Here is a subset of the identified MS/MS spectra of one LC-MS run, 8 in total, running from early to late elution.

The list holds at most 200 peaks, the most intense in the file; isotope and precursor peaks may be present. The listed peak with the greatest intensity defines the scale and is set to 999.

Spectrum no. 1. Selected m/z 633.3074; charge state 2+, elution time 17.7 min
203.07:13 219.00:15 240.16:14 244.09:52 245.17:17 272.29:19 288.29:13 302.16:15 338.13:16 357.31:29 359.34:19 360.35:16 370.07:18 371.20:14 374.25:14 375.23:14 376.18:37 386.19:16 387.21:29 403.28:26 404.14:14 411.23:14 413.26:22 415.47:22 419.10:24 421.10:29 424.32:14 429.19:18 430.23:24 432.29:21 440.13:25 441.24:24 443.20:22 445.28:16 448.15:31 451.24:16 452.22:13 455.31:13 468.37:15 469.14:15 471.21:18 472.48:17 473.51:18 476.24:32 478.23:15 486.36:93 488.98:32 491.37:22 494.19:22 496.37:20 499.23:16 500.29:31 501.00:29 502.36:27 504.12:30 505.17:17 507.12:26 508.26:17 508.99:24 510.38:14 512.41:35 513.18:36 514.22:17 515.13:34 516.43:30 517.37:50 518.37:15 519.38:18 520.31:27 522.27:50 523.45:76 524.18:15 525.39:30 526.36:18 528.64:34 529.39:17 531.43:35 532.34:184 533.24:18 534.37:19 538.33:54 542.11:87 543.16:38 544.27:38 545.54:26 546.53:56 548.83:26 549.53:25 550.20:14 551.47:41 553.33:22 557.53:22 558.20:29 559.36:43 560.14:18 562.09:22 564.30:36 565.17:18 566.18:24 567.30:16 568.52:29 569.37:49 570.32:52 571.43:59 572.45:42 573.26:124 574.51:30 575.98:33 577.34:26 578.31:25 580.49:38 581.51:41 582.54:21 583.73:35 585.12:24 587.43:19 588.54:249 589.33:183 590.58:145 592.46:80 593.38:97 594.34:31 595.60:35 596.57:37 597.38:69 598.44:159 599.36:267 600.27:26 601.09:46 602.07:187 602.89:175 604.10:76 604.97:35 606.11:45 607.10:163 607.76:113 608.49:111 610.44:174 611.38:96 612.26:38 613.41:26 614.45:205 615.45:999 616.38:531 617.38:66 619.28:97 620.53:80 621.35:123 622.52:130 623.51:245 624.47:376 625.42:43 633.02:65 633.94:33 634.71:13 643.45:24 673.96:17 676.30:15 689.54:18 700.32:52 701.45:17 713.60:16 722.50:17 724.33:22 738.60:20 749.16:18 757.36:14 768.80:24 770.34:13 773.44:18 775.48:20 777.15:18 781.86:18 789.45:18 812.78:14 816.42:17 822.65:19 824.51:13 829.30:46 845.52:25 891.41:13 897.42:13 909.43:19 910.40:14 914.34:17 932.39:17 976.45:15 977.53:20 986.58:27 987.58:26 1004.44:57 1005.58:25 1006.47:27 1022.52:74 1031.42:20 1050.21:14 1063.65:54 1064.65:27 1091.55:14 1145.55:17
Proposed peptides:
* TTSM(ox)EGTGQLPK [strong]
Chemical formula: C51H88N14O21S | Calculated monoisotopic mass: 1264.5969 Da | Share of listed intensity explained: 11% | Protein's organism: Haloferax volcanii | Observed mass: 1264.600 Da
Annotation: 624.47: parent-18(2+); 532.34: y(10)(2+); 542.11: y(5); 1022.52: b(10); 1004.44: b(10)-18; 244.09: y(2); 700.32: y(7); 543.16: y(5) 13C; 357.31: y(3); 1005.58: b(10)-18 13C; 419.10: b(4)-18; 566.18: b(5); 643.45: y(6); 724.33: b(7); 701.45: y(7) 13C

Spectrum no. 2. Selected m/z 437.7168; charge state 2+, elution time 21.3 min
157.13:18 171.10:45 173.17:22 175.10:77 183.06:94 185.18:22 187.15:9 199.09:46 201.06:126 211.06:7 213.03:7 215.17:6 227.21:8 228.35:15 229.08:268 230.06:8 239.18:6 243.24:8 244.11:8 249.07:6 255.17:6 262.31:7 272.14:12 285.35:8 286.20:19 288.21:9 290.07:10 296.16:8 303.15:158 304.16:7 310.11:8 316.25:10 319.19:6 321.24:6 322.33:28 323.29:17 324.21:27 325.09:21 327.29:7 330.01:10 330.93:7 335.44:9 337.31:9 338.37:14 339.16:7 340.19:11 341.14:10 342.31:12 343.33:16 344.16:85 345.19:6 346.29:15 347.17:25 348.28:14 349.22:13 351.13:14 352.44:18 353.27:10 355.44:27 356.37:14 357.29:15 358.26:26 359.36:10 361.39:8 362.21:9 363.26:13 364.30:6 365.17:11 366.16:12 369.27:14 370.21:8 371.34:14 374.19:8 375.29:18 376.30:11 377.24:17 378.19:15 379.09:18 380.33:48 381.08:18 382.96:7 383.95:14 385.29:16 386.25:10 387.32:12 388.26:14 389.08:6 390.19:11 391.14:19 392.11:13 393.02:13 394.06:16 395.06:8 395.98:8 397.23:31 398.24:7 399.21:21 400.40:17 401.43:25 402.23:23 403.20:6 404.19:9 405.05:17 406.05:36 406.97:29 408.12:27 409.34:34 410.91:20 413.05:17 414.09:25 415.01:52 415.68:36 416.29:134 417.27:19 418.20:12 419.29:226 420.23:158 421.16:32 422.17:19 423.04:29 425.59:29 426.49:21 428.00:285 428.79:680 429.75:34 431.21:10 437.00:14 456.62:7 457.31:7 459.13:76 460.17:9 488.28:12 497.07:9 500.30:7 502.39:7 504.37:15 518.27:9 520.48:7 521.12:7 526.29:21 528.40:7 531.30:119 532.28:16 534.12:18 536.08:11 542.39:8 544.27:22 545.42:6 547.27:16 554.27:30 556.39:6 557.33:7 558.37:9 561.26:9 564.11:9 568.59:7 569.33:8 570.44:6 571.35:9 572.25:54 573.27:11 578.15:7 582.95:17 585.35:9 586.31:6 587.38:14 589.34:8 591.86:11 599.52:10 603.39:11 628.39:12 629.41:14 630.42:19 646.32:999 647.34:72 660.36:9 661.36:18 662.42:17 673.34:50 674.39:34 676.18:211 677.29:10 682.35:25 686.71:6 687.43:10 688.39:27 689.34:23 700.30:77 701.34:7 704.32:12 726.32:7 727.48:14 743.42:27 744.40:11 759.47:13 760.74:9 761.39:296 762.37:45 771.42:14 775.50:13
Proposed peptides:
* LDDDIQR [very strong]
Chemical formula: C35H59N11O15 | Calculated monoisotopic mass: 873.4192 Da | Share of listed intensity explained: 50% | Observed mass: 873.419 Da
Annotation: 646.32: y(5); 428.79: parent-18(2+); 761.39: y(6); 229.08: b(2); 303.15: y(2); 416.29: y(3); 201.06: a(2); 531.30: y(4); 344.16: b(3); 175.10: y(1); 700.30: b(6); 459.13: b(4); 647.34: y(5) 13C; 572.25: b(5); 762.37: y(6) 13C; 554.27: b(5)-18; 743.42: y(6)-18; 682.35: b(6)-18; 544.27: a(5); 399.21: y(3)-17; 417.27: y(3) 13C; 532.28: y(4) 13C; 744.40: y(6)-18 13C; 573.27: b(5) 13C; 460.17: b(4) 13C; 701.34: b(6) 13C

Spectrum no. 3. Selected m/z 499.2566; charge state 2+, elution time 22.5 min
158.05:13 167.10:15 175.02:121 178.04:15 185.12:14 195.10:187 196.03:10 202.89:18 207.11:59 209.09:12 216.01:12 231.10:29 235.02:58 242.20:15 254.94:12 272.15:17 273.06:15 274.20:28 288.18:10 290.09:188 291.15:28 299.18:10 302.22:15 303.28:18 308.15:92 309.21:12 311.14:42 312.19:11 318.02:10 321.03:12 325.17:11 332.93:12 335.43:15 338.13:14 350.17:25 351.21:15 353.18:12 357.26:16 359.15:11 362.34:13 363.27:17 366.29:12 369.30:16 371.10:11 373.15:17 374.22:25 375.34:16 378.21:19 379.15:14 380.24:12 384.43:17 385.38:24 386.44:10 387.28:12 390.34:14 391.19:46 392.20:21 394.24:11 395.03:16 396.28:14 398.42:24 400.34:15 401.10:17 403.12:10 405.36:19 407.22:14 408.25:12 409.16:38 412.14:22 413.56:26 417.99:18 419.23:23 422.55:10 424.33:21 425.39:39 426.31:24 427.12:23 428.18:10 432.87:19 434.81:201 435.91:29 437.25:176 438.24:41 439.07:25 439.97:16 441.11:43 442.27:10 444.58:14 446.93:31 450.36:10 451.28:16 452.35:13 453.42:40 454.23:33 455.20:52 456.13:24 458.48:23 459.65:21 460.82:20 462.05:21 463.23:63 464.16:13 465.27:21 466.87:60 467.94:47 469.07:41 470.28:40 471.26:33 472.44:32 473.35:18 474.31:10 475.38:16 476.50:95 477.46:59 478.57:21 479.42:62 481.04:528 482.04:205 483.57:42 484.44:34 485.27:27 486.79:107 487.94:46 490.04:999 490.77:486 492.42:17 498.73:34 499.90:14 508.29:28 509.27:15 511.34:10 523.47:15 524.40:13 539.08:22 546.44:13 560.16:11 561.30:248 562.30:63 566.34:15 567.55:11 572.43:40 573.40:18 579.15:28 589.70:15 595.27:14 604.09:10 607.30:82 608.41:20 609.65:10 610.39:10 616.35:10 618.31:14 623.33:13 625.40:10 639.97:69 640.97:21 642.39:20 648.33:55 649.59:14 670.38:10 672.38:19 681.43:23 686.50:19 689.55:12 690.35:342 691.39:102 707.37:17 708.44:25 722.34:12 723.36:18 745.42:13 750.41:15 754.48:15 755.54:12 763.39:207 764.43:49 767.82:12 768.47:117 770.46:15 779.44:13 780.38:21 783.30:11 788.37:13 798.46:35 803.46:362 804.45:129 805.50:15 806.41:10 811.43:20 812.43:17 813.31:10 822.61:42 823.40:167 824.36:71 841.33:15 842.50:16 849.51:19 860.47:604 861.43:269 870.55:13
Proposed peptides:
* HGLEAVTDR [very strong]
Chemical formula: C41H68N14O15 | Calculated monoisotopic mass: 996.4989 Da | Share of listed intensity explained: 45% | Observed mass: 996.499 Da
Annotation: 490.04: parent-18(2+); 860.47: y(8); 803.46: y(7); 690.35: y(6); 861.43: y(8) 13C; 561.30: y(5); 290.09: y(2) or b(3)-18; 195.10: b(2); 437.25: b(4); 823.40: b(8); 804.45: y(7) 13C; 175.02: y(1); 691.39: y(6) 13C; 308.15: b(3); 607.30: b(6); 824.36: b(8) 13C; 562.30: y(5) 13C; 391.19: y(3); 438.24: b(4) 13C; 508.29: b(5); 708.44: b(7); 374.22: y(3)-17; 419.23: b(4)-18; 608.41: b(6) 13C

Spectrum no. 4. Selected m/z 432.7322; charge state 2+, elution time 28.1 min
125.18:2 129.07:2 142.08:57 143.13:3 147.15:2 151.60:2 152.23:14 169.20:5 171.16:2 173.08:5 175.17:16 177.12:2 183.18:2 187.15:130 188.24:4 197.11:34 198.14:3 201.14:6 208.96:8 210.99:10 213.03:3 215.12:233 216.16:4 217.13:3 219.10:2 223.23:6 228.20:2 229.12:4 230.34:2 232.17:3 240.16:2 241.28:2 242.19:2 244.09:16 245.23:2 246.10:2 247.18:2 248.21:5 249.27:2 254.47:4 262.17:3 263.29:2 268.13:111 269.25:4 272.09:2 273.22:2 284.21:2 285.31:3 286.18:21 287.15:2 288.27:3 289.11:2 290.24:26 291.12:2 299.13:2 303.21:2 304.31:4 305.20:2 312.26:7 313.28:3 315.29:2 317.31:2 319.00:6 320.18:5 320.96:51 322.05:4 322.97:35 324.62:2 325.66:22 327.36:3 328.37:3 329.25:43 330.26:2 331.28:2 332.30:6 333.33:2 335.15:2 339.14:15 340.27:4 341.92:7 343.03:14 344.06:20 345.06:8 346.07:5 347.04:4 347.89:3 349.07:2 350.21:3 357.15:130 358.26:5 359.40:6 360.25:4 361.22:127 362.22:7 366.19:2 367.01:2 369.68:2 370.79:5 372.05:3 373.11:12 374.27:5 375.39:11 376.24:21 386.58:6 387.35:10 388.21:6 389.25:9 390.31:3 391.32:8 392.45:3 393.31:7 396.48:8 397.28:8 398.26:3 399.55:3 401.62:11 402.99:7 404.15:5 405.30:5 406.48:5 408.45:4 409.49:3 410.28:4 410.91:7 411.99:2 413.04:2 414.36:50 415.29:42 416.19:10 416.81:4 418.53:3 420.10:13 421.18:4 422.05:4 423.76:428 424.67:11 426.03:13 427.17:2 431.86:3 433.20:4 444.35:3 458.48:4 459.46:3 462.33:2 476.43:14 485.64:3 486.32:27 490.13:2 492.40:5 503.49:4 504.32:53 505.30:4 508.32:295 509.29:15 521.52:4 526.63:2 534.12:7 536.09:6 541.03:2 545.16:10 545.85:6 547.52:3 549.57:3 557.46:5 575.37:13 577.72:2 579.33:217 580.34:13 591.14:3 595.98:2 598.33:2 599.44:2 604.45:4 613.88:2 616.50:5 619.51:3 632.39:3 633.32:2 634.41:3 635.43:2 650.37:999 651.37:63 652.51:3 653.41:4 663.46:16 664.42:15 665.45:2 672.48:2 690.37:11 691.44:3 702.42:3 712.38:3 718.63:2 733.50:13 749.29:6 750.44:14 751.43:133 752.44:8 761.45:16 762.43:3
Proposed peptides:
* ITAAFADR [very strong]
Chemical formula: C38H61N11O12 | Calculated monoisotopic mass: 863.4501 Da | Share of listed intensity explained: 74% | Protein's organism: Haloferax volcanii | Observed mass: 863.450 Da
Annotation: 650.37: y(6); 423.76: parent-18(2+); 508.32: y(4); 215.12: b(2); 579.33: y(5); 751.43: y(7); 357.15: b(4); 187.15: a(2); 361.22: y(3); 268.13: b(3)-18; 651.37: y(6) 13C; 504.32: b(5); 329.25: a(4); 197.11: b(2)-18; 486.32: b(5)-18; 325.66: y(6)(2+); 286.18: b(3); 376.24: y(7)(2+); 509.29: y(4) 13C; 580.34: y(5) 13C; 752.44: y(7) 13C; 362.22: y(3) 13C; 358.26: b(4) 13C; 505.30: b(5) 13C

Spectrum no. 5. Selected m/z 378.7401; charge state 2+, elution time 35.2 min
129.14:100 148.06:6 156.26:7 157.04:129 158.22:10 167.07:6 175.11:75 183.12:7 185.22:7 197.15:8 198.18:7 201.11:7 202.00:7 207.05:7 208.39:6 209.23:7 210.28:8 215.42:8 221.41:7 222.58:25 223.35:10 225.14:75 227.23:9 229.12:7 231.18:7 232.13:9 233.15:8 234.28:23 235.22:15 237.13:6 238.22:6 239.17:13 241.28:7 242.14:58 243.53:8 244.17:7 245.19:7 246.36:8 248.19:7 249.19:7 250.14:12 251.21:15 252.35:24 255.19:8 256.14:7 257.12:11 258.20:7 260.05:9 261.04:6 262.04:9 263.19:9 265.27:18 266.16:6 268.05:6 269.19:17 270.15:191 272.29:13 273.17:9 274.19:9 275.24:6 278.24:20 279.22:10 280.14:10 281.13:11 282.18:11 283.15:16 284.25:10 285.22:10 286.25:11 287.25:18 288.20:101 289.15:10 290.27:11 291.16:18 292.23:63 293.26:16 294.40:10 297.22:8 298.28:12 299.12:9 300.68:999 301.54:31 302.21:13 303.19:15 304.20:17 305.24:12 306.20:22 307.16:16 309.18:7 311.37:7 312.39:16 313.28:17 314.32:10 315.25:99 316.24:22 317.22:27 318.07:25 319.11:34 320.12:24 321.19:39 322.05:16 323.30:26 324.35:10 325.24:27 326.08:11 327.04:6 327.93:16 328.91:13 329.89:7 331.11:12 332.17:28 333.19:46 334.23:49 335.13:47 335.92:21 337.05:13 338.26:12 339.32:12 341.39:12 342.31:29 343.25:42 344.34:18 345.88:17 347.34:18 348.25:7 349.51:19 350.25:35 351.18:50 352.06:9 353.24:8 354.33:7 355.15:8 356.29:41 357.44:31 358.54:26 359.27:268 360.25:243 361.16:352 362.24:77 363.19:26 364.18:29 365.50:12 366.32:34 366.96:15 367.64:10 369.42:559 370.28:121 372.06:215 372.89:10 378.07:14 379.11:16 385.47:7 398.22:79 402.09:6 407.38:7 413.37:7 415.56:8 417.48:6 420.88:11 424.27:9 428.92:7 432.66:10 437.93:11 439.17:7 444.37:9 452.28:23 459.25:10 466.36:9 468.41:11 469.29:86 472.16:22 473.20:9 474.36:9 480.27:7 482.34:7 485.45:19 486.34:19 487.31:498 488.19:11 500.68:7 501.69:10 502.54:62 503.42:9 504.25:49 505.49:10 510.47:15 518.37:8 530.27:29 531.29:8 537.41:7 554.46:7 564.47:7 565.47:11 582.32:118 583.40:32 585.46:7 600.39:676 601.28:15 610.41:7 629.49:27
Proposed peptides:
* GVLQALR [very strong]
Chemical formula: C33H61N11O9 | Calculated monoisotopic mass: 755.4654 Da | Share of listed intensity explained: 51% | Protein's organism: Haloferax volcanii | Observed mass: 755.466 Da
Annotation: 300.68: y(5)(2+); 600.39: y(5); 369.42: parent-18(2+); 487.31: y(4); 359.27: y(3); 270.15: b(3); 157.04: b(2); 582.32: b(6); 288.20: y(2); 129.14: a(2); 469.29: b(5); 398.22: b(4); 175.11: y(1); 242.14: a(3); 452.28: b(5)-17; 601.28: y(5) 13C; 488.19: y(4) 13C

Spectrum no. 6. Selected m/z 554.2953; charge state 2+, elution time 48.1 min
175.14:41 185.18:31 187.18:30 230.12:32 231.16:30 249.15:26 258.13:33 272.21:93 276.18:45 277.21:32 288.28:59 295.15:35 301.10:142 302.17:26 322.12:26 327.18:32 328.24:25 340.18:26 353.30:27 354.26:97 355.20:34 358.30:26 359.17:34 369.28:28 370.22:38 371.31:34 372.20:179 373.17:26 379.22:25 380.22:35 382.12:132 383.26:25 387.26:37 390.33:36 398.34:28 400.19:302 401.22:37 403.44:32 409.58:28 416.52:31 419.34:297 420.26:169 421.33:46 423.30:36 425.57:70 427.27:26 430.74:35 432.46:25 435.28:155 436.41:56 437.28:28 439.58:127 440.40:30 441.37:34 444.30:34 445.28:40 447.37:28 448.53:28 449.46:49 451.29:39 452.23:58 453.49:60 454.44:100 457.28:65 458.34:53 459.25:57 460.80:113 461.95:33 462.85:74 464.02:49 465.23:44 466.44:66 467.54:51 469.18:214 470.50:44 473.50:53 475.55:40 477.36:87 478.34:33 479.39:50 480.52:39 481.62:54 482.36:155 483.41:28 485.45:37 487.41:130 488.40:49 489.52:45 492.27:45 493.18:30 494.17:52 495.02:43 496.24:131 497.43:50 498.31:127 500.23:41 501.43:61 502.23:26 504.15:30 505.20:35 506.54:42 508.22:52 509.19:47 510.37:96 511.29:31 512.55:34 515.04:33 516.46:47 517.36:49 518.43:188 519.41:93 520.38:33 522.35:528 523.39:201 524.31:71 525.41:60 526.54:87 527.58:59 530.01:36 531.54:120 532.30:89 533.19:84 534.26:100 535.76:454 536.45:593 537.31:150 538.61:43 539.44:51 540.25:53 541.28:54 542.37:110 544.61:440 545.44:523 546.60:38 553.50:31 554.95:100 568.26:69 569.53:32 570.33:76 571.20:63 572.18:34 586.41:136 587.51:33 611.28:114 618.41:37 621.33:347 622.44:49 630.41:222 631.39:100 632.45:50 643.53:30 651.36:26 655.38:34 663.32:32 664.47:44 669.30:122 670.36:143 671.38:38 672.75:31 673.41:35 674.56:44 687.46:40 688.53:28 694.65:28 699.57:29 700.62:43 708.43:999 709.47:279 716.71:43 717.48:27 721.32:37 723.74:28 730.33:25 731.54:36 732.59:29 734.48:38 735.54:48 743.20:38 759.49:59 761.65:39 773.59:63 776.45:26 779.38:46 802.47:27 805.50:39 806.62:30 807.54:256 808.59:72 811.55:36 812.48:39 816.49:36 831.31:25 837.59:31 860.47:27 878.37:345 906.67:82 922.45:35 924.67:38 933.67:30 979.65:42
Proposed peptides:
* AGGDVSVSFIR [very strong]
Chemical formula: C48H78N14O16 | Calculated monoisotopic mass: 1106.5720 Da | Share of listed intensity explained: 31% | Observed mass: 1106.576 Da
Annotation: 708.43: y(6); 522.35: y(4); 545.44: parent-18(2+); 621.33: y(5); 400.19: b(5); 709.47: y(6) 13C; 807.54: y(7); 469.18: b(6)-18; 523.39: y(4) 13C; 372.20: a(5); 435.28: y(3); 301.10: b(4); 586.41: b(7); 382.12: b(5)-18; 808.59: y(7) 13C; 568.26: b(7)-18; 288.28: y(2); 436.41: y(3) 13C; 622.44: y(5) 13C; 175.14: y(1); 401.22: b(5) 13C; 673.41: b(8); 587.51: b(7) 13C; 383.26: b(5)-18 13C

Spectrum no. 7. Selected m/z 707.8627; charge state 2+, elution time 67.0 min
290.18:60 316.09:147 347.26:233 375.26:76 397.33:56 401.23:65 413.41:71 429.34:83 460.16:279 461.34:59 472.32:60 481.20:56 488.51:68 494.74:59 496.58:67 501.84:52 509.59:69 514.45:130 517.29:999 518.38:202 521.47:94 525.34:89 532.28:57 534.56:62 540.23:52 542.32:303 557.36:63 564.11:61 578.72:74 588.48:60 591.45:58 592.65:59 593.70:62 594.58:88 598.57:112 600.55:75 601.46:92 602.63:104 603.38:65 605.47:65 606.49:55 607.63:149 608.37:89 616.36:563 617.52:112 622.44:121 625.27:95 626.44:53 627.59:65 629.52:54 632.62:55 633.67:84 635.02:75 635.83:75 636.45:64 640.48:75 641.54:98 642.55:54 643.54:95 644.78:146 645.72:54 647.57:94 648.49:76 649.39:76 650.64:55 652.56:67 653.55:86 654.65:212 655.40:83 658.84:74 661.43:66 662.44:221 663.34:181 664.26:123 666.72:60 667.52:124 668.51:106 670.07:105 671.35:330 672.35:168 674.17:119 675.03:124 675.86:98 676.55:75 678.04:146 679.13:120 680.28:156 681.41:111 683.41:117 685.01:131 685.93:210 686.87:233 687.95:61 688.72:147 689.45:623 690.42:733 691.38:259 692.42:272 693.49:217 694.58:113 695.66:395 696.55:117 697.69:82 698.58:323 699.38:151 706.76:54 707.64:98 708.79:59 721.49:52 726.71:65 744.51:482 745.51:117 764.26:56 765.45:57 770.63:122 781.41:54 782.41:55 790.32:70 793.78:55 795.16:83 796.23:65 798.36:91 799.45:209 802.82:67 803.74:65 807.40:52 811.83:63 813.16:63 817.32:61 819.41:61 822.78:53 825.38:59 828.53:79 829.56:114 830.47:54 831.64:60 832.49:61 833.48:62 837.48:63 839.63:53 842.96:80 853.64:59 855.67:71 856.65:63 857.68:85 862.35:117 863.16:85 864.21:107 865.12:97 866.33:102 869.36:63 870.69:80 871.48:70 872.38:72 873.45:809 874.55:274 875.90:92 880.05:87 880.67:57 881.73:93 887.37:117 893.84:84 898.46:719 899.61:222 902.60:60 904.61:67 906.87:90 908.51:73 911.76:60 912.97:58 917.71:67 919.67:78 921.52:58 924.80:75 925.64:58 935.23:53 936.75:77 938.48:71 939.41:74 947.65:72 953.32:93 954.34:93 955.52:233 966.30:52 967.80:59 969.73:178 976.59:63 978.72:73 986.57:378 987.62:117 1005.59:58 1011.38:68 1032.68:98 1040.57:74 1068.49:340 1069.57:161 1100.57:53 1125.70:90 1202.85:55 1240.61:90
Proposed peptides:
* AEDLLEQVGLGDR [very strong]
Chemical formula: C59H99N17O23 | Calculated monoisotopic mass: 1413.7100 Da | Share of listed intensity explained: 34% | Protein's organism: Haloferax volcanii | Observed mass: 1413.711 Da
Annotation: 517.29: y(5); 873.45: y(8); 898.46: b(8); 616.36: y(6); 744.51: y(7); 986.57: y(9); 1068.49: b(10); 671.35: b(6); 698.58: parent-18(2+); 542.32: b(5); 460.16: y(4); 874.55: y(8) 13C; 955.52: b(9); 347.26: y(3); 899.61: b(8) 13C; 799.45: b(7); 518.38: y(5) 13C; 672.35: b(6) 13C; 1069.57: b(10) 13C; 316.09: b(3); 987.62: y(9) 13C; 745.51: y(7) 13C; 617.52: y(6) 13C; 1240.61: b(12); 429.34: b(4); 938.48: b(9)-17; 401.23: a(4); 290.18: y(2); 461.34: y(4) 13C; 782.41: b(7)-17; 781.41: b(7)-18

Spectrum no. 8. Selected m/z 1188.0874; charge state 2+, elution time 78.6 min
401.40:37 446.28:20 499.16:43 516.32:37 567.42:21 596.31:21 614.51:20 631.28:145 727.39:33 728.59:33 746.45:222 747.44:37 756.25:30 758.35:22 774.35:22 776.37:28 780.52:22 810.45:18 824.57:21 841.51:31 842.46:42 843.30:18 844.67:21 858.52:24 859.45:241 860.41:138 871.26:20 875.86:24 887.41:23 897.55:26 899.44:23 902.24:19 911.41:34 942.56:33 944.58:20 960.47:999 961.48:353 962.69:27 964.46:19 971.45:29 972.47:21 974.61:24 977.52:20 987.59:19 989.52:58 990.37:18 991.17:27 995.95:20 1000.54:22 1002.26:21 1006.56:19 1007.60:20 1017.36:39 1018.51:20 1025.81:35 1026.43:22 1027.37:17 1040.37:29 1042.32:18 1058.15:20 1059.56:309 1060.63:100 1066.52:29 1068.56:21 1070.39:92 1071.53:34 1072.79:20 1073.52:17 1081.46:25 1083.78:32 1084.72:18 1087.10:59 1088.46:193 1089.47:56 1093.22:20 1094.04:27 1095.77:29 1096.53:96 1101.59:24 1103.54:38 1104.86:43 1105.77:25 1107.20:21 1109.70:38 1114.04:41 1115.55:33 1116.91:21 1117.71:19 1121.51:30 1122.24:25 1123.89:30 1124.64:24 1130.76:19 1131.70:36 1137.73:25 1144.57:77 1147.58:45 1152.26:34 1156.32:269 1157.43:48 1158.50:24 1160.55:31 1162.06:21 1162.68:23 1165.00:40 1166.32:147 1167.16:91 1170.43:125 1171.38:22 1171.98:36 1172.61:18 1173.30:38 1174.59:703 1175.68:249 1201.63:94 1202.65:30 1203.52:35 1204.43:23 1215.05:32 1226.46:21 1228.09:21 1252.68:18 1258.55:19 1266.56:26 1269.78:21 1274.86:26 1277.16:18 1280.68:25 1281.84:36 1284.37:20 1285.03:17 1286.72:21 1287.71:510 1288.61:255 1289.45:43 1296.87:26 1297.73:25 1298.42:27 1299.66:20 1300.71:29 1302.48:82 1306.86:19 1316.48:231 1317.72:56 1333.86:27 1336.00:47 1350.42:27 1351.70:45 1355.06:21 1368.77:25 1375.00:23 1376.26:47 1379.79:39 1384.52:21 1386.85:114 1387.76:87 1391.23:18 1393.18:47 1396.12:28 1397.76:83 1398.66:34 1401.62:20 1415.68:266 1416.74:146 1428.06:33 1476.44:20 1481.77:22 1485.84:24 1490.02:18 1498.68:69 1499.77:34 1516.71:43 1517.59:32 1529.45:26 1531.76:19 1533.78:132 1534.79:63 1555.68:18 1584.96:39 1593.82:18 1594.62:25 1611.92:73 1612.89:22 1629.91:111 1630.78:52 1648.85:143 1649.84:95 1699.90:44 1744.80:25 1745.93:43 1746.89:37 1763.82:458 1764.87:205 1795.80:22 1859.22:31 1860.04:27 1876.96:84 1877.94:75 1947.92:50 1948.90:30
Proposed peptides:
* IAQDAIDDM(ox)VLDVTLDDDLLR [very strong]
Chemical formula: C100H167N25O39S | Calculated monoisotopic mass: 2374.1574 Da | Share of listed intensity explained: 59% | Protein's organism: Haloferax volcanii | Observed mass: 2374.160 Da
Annotation: 960.47: y(8); 1174.59: y(10); 1287.71: y(11); 1763.82: y(15); 961.48: y(8) 13C; 1059.56: y(9); 1415.68: b(13); 1288.61: y(11) 13C; 1175.68: y(10) 13C; 859.45: y(7); 1316.48: b(12); 746.45: y(6); 1764.87: y(15) 13C; 1088.46: b(10); 1416.74: b(13) 13C; 631.28: y(5); 1648.85: y(14); 860.41: y(7) 13C; 1533.78: y(13); 1386.85: y(12); 1629.91: b(15); 1060.63: y(9) 13C; 1649.84: y(14) 13C; 1201.63: b(11); 1070.39: b(10)-18; 1387.76: y(12) 13C; 1876.96: y(16); 1397.76: b(13)-18; 1877.94: y(16) 13C; 1498.68: b(14)-18; 1534.79: y(13) 13C; 1089.47: b(10) 13C; 1947.92: y(17); 747.44: y(6) 13C; 401.40: y(3); 516.32: y(4); 727.39: b(7); 1948.90: y(17) 13C; 1202.65: b(11) 13C; 971.45: b(9)-18; 1744.80: b(16); 1368.77: y(12)-18

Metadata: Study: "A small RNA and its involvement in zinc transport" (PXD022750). Sample species: Haloferax volcanii. The study characterises the small RNA s479 of the halophilic archaeon Haloferax volcanii by comparing a s479 deletion strain with the wild type. Triplicate cultures of each strain were split into cytosolic and membrane fractions, and each fraction was analysed by label-free GeLC-MS/MS to find proteins under s479 control. The sample: strain: H66; genotype: wild type; material: cells; extract: cytosolic fraction; medium: Hv-Ca medium with uracil; time: exponential phase (OD650 0.6-0.74). Cleaved with trypsin. Instrument used: LTQ Orbitrap Velos. Fragmentation used: CID. MS2 resolution: low (0.5 m/z tolerance).